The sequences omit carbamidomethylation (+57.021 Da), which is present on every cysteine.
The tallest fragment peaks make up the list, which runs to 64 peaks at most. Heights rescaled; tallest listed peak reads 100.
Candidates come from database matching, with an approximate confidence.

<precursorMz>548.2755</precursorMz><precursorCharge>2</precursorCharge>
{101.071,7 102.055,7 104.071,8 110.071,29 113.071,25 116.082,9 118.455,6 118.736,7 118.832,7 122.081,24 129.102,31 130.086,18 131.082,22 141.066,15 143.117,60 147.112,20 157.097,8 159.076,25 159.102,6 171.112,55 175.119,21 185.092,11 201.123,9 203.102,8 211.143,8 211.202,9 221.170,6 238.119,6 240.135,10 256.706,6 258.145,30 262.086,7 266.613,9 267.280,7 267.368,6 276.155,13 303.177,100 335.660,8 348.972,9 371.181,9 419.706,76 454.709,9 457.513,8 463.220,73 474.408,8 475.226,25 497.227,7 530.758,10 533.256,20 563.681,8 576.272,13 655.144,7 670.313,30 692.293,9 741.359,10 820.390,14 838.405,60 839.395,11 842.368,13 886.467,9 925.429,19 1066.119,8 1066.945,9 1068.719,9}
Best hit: GLSPAHAGEEK (very strong)
PTMs: none
Elemental formula: C46H74N14O17
Explained peaks:
147.112	y1
276.155	y2
533.256	y5
670.313	y6
335.660	y6^2+
741.359	y7
371.181	y7^2+
838.405	y8
419.706	y8^2+
925.429	y9
463.220	y9^2+
171.112	b2
258.145	b3
820.390	b9
475.226	b10^2+
129.102	y1-H2O
130.086	y1-NH3
454.709	y9-NH3^2+
240.135	b3-H2O
143.117	a2
157.097	SP-CO internal
185.092	SP internal
201.123	LS internal
102.055	imm. E
110.071	imm. H

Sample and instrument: The sample was prepared from Marchantia polymorpha. The digesting enzyme was trypsin. The measurements used Q Exactive Plus as the mass spectrometer and HCD for fragmentation.